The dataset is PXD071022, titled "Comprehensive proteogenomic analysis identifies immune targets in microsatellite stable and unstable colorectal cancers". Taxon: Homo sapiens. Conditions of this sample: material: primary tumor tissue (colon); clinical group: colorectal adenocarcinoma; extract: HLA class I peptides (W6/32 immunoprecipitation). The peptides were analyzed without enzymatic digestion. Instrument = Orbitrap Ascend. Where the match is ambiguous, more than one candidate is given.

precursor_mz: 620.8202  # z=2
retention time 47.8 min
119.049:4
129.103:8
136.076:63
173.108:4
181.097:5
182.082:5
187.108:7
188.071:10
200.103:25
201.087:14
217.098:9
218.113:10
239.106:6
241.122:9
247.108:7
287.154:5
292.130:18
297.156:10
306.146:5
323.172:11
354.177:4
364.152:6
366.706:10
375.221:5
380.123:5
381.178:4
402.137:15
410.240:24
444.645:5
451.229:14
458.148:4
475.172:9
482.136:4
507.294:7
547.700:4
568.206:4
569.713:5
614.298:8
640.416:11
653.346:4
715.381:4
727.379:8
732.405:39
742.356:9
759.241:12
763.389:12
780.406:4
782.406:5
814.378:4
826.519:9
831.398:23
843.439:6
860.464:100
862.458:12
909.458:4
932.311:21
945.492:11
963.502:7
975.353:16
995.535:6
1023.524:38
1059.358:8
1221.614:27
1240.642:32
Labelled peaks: 136.08 is imm Y | 200.10 is y2-H2O | 201.09 is y2-NH3 | 218.11 is y2 | 292.13 is int QY | 297.16 is int PAQ | 323.17 is int QPP | 354.18 is int PQQ | 364.15 is y3-NH3 | 381.18 is y3 | 410.24 is b4 | 451.23 is int QPPQ | 507.29 is b5 | 614.30 is int PPQQY | 715.38 is b7-NH3 | 732.41 is b7 | 742.36 is int PPQQYQ | 814.38 is y7-NH3 | 831.40 is y7 | 843.44 is b8-NH3 | 860.46 is b8 | 995.54 is a9 | 1023.52 is b9 | 1240.64 is precursor
Sequences that fit: {"LPAQPPQQYQA": 0.99}
Error: +0.9 ppm
Source protein: Protein TFG (TFG, Q92734)
Location: 311-321
Observed mass: 1239.626 Da
Order not shown by the fragments: L1-Q4, P6-Q7, Q10-A11